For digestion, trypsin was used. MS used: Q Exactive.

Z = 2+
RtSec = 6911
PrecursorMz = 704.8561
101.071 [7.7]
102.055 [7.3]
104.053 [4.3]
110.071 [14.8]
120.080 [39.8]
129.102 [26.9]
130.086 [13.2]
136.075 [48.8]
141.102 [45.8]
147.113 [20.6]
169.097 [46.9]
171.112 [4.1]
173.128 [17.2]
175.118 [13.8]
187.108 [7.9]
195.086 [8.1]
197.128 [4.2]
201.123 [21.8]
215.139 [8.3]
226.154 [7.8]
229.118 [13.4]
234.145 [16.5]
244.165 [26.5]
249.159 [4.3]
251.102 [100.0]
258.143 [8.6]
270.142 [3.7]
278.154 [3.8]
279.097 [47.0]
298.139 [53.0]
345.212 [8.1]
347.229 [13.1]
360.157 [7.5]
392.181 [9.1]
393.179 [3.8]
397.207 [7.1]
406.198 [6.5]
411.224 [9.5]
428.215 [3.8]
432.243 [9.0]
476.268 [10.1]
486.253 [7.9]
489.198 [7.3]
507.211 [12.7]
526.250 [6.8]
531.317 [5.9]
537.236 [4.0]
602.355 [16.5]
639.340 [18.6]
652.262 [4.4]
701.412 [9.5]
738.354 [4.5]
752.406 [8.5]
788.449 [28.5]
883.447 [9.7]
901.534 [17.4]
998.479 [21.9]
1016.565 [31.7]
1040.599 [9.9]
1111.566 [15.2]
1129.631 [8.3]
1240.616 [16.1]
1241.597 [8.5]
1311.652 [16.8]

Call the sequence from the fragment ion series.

The precursor at m/z 704.8561, charge 2+, has a neutral mass of 1407.698 Da.

y series, C-terminal end first, starting from the mass of water plus a proton (19.018):
y1 147.113: +128.095 = K
y2 234.145: +87.032 = S
y3 347.229: +113.084 = L/I
y4 476.268: +129.039 = E
y5 639.340: +163.072 = Y
y6 752.406: +113.066 = L/I
y7 883.447: +131.041 = M
y8 998.479: +115.032 = D
y9 1111.566: +113.087 = L/I
y10 1240.616: +129.050 = E
y11 1311.652: +71.036 = A
Going from the last y ion to the whole peptide (MH+): 97.05 = P

The b ions, taken from the N-terminus, build up from a proton (1.007):
b2 169.097: +168.090 = perhaps A + P (order unknown)
b3 298.139: +129.042 = E
b4 411.224: +113.085 = L/I
b5 526.250: +115.026 = D

The matching sequence is PAEIDMLYELSK, which has a calculated mass of 1407.696 Da. The mass differences alone cannot distinguish L from I.

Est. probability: 99%
Peak assignments: 102.055 -> Imm-E | 104.053 -> Imm-M | 129.102 -> y_1-18 | 130.086 -> y_1-17 | 136.075 -> Imm-Y | 141.102 -> a_2 | 147.113 -> y_1 | 169.097 -> b_2 | 234.145 -> y_2 | 270.142 -> a_3 | 298.139 -> b_3 | 347.229 -> y_3 | 360.157 -> internal IDM | 406.198 -> internal LYE | 411.224 -> b_4 | 476.268 -> y_4 | 489.198 -> internal EIDM | 526.250 -> b_5 | 537.236 -> internal MLYE | 639.340 -> y_5 | 752.406 -> y_6 | 883.447 -> y_7 | 998.479 -> y_8 | 1111.566 -> y_9 | 1240.616 -> y_10 | 1311.652 -> y_11